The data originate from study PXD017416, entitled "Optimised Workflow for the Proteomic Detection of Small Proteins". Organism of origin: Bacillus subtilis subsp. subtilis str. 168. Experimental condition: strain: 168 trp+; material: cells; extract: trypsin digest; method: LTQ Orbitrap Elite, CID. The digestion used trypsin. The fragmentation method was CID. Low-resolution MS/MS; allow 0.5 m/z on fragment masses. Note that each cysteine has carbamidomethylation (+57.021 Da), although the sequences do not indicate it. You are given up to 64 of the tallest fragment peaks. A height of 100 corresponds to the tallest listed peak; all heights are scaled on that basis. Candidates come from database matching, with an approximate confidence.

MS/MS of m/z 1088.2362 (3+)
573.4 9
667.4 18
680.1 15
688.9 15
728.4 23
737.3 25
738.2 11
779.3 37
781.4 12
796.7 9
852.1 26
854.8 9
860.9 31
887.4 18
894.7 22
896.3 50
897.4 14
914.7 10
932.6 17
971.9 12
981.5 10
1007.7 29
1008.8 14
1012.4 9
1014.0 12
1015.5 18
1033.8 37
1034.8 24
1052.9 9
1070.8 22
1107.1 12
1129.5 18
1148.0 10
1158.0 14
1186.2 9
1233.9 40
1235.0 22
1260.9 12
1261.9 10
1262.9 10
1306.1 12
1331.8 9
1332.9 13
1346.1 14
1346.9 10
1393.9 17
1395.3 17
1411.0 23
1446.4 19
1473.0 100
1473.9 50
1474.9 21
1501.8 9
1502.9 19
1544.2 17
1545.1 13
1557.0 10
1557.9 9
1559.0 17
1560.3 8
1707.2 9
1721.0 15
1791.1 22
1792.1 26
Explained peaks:
573.4  y5
667.4  b7
737.3  y14^2
779.3  b16^2
860.9  b17^2
894.7  b9
896.3  b18^2
914.7  y8-18
932.6  y8
1007.7  b10
1008.8  b10 M+1
1033.8  y9
1034.8  y9 M+1
1233.9  y11
1235.0  y11 M+1
1346.1  b27^2
1393.9  b15
1473.0  y14
1473.9  y14 M+1
1557.0  b16
1557.9  b16 M+1
1559.0  b31^2
1791.1  b18
1792.1  b18 M+1
ID: [Delta:H(2)C(2)]-KGGGEIVNLLGNGSAYYAPAASLTEMVEAILK - very weak